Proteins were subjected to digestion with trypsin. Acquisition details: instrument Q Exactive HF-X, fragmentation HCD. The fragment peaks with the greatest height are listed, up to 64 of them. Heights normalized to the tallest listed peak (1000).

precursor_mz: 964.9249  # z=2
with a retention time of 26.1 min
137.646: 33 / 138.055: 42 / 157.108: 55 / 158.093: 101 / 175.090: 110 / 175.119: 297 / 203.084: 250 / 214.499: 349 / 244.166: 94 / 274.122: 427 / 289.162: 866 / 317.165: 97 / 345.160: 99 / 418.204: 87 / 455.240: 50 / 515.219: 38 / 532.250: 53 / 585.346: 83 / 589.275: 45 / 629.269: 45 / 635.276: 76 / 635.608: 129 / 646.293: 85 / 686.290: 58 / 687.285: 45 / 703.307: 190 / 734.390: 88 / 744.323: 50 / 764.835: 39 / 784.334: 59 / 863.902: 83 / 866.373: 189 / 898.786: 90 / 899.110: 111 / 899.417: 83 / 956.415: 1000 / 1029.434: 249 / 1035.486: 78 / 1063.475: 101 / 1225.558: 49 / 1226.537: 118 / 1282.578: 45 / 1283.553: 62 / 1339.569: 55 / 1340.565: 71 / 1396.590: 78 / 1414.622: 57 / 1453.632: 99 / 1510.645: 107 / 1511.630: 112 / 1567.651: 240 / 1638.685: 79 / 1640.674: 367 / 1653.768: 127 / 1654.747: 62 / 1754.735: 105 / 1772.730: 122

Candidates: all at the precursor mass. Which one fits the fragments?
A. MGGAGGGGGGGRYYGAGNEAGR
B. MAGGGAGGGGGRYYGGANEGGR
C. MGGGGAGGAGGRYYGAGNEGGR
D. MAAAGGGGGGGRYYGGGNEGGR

D, MAAAGGGGGGGRYYGGGNEGGR. Totals of matched b and y ions: 3 for A, 11 for B, 11 for C and 23 for D.

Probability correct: 0.99
Peak labels: y1-18 (157.108) | y1-17 (158.093) | a2 (175.090) | y1 (175.119) | b2 (203.084) | b3 (274.122) | y3 (289.162) | a4 (317.165) | b4 (345.160) | y4 (418.204) | y5-17 (515.219) | y5 (532.250) | y6 (589.275) | y7-17 (629.269) | y7 (646.293) | y8-17 (686.290) | b10 (687.285) | y8 (703.307) | b11 (744.323) | y18-17(2+) (784.334) | y20(2+) (863.902) | y9 (866.373) | y21(2+) (899.417) | prec-17(2+) (956.415) | y10 (1029.434) | b13 (1063.475) | y12-17 (1225.558) | b14 (1226.537) | y13-17 (1282.578) | b15 (1283.553) | y14-17 (1339.569) | b16 (1340.565) | y15-17 (1396.590) | y16-17 (1453.632) | y17-17 (1510.645) | b18 (1511.630) | y18-17 (1567.651) | y19-17 (1638.685) | b19 (1640.674) | b21 (1754.735)